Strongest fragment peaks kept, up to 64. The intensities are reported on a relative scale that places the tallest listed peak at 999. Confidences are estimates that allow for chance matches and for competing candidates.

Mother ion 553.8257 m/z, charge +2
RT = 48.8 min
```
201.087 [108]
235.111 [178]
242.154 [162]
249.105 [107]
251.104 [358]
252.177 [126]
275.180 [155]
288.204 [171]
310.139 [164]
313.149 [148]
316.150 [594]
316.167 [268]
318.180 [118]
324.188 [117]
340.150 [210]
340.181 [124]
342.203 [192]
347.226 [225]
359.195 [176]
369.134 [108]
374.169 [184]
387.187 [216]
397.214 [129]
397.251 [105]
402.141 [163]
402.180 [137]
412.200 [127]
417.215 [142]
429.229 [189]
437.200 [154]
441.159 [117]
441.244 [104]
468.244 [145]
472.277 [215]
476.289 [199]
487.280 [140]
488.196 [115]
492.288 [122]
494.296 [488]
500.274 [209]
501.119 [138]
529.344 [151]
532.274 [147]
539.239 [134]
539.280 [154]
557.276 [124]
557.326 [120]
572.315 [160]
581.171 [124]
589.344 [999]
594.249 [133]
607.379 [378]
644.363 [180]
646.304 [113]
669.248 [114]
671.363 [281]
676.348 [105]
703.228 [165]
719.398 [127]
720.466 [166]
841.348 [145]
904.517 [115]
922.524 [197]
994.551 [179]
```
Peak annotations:
ion	m/z
y3	347.226
y4	494.296
y5	607.379
y6	720.466
y8	922.524
b4	387.187
b5	500.274
y4-18	476.289
y8-18	904.517
a4	359.195
a5	472.277
Call: LASDIIFTVK (almost certain, 99%)
Modifications: none
Formula: C52H87N11O15
Mass error: -1.3 ppm
Share of listed intensity explained: 22%
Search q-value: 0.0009
Peptide ends: one end was not made by the enzyme

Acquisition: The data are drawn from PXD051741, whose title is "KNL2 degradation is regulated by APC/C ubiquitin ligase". Sample species: Arabidopsis thaliana. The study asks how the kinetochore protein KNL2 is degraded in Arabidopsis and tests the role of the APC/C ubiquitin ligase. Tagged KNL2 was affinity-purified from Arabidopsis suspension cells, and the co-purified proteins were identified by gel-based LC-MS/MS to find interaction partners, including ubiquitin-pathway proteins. Sample conditions: extract: IgG bead affinity purification, in-gel tryptic digest. Digestion of the proteins employed trypsin. Instrument: maXis.